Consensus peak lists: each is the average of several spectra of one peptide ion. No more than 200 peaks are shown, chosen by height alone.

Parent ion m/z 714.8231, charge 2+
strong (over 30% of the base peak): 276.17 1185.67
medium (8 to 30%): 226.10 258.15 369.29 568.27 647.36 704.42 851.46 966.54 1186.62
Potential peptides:
#1 DQYGNFIEADTR | 0.90
Modifications: none
Monoisotopic mass: 1427.6317 Da
Bond coverage: 4 of 11
Order not shown by the fragments: D1-Q2, Y3-N5, I7-D10, T11-R12
Labelled peaks: {"226.10": "b2-H2O", "258.15": "y2-H2O", "276.17": "y2", "704.42": "y6", "851.46": "y7", "1185.67": "y10", "1186.62": "y10 M+1"}

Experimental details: The sample material stems from Zea mays. The method of fragmentation was HCD. The fragment scans are low resolution (about ±0.5 m/z).